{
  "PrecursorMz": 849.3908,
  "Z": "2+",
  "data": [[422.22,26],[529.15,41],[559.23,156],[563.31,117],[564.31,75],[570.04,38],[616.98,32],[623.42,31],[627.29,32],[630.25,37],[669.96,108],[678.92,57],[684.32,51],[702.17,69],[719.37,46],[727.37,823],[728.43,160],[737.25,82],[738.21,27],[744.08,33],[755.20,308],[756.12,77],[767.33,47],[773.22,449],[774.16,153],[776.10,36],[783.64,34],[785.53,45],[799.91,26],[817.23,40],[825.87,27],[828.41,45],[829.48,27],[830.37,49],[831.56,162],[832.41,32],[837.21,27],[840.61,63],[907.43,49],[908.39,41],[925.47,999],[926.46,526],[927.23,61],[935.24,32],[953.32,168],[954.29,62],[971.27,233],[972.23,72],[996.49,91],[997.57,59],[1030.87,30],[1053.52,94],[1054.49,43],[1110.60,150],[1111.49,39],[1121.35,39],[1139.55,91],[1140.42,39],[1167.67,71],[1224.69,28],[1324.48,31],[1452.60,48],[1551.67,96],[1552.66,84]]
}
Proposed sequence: DEDGGGGGGAPTPAGQQVK
ID confidence: near certain
Explained intensity: 80% | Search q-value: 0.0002 | Protein match: Inhibitor of growth protein N-terminal histone-binding domain-containing protein (CHLRE_07g357650v5, A0A2K3DLR4) | Residues: 188-206 | Species: Chlamydomonas reinhardtii
Assigned peaks: y5 559.23, b7-18 570.04, b8-18 627.29, y6 630.25, y16^2 669.96, b9-18 684.32, b9 702.17, y7 727.37, y7 M+1 728.43, b10-18 755.20, b10-18 M+1 756.12, b10 773.22, b10 M+1 774.16, y8 828.41, y8 M+1 829.48, y9-18 907.43, y9 925.47, y9 M+1 926.46, b12-18 953.32, b12-18 M+1 954.29, b12 971.27, b12 M+1 972.23, y10 996.49, y10 M+1 997.57, y11 1053.52, y11 M+1 1054.49, y12 1110.60, b14-18 1121.35, b14 1139.55, b14 M+1 1140.42, y13 1167.67, y14 1224.69, b16 1324.48, b17 1452.60, b18 1551.67, b18 M+1 1552.66

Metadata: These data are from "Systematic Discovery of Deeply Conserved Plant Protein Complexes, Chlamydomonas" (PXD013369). Sample organism: Chlamydomonas reinhardtii. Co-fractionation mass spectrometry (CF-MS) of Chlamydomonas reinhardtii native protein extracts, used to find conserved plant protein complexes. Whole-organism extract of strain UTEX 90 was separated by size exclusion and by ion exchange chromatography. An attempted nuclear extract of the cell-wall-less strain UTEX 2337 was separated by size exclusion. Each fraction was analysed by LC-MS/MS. Sample conditions: run type: fraction series; strain: UTEX 2337 (cell wall-less); material: whole cells; extract: nuclear extract (CelLytic PN kit); method: size exclusion fractionation (BioSep-SEC-s4000), Orbitrap Fusion; fraction: 14. The proteins had been digested by trypsin. Expect fragment mass errors of up to 0.5 m/z.